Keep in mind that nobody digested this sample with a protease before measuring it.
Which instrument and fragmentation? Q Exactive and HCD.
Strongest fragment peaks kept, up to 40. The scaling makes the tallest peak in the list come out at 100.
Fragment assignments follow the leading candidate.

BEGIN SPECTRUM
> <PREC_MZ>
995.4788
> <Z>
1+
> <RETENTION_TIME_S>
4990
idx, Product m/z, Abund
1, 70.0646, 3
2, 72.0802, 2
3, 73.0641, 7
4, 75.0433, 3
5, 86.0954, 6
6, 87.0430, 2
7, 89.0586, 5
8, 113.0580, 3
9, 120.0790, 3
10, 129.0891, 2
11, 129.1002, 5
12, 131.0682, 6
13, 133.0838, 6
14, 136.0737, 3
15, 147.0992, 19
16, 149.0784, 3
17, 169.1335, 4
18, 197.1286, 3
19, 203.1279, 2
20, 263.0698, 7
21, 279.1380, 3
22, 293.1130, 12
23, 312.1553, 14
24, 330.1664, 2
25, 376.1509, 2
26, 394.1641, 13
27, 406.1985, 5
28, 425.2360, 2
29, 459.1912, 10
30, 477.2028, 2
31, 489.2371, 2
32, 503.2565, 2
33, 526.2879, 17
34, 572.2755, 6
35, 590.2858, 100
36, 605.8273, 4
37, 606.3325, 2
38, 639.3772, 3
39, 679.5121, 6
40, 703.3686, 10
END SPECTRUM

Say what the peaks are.
70.06 (P immonium), 72.08 (V immonium), 86.10 (L/I immonium), 136.07 (Y immonium), 169.13 (internal PV-CO), 197.13 (internal PV), 263.07 (internal DM(ox)), 279.14 (y2), 293.11 (b2), 312.16 (internal PVD), 330.17 (y3-CH4SO), 376.15 (y3-H2O), 394.16 (y3), 406.20 (b3), 459.19 (internal PVDM(ox)), 503.26 (b4), 526.29 (y5-CH4SO), 572.28 (y5-H2O), 590.29 (y5), 703.37 (y6)

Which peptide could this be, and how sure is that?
{"YEIPVDM(ox)L": "99%"}

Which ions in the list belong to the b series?
b2, b3 and b4.

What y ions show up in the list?
y2, y3, y5 and y6.

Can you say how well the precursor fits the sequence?
Calculation gives m/z 995.4754, hence an error of +3.4 ppm.

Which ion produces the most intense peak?
At m/z 590.2858: y5, corresponding to the last 5 residues (PVDML), charge 1+.